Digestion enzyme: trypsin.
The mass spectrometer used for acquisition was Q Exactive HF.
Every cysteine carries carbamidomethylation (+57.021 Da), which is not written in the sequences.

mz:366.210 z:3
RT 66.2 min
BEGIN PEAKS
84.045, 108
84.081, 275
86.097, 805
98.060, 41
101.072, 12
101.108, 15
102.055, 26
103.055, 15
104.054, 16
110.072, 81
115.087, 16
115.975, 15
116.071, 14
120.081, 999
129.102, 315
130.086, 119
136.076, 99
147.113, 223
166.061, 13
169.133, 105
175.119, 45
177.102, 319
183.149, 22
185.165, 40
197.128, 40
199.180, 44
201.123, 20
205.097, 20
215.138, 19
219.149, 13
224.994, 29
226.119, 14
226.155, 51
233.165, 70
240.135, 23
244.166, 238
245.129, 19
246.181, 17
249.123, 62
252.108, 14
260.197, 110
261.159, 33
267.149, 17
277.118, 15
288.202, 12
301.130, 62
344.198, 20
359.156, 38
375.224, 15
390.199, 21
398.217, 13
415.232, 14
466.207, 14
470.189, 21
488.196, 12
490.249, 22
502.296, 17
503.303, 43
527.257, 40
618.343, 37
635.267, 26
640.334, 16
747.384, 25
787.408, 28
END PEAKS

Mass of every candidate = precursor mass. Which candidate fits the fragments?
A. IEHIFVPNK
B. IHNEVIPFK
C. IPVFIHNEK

C, that is, IPVFIHNEK. Count of matched b and y ions: 3 for A, 1 for B and 5 for C.

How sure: 0.98
Ions assigned: imm(F) at 120.081; imm(L/I) at 86.097; y1-H2O at 129.102; imm(K-NH3) at 84.081; y1 at 147.113; y1-NH3 at 130.086; imm(E-H2O) at 84.045; int(PV-CO) at 169.133; imm(H) at 110.072; int(FI-CO) at 233.165; y4 at 527.257; int(PV) at 197.128; int(FI) at 261.159; y6 at 787.408; imm(E) at 102.055; a2 at 183.149; y3 at 390.199; int(PVF) at 344.198; y5 at 640.334; imm(K) at 101.108; int(HN) at 252.108; int(FIH) at 398.217
Probably mixed in: GFFEKDDIK (3+), giving b2 at 205.097; y2 at 260.197; y3 at 375.224; y4 at 490.249; y5 at 618.343; y6 at 747.384